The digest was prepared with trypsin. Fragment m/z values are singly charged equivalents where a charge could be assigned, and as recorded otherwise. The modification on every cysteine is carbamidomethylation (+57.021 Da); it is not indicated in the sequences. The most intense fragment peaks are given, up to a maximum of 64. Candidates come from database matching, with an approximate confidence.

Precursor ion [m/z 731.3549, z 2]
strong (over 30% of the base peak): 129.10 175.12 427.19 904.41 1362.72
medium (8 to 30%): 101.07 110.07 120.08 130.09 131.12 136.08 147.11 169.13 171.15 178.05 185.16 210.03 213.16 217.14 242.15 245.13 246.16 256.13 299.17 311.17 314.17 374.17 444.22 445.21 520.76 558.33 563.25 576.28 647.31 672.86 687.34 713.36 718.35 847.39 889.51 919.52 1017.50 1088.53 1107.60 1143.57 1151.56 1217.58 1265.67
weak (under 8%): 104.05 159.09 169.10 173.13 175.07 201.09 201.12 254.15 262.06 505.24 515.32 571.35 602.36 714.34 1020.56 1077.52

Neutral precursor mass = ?
1460.695 Da. Working: subtract the proton mass 1.00728 from the m/z, then multiply by 2.

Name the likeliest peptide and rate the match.
MLEAIGEAAASGDAR
Posterior probability: 0.99

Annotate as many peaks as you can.
104.05 imm. M, 175.12 y1, 201.09 int(EA), 217.14 a2, 242.15 int(AIG), 245.13 b2, 246.16 y2, 314.17 int(LEA), 374.17 b3, 445.21 b4, 505.24 y5, 576.28 y6, 647.31 y7, 718.35 y8, 847.39 y9, 904.41 y10, 1017.50 y11, 1088.53 y12, 1217.58 y13

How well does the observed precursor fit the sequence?
Theoretical m/z 731.3537; mass error +1.6 ppm.

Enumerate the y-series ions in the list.
y1, y2, y5, y6, y7, y8, y9, y10, y11, y12 and y13.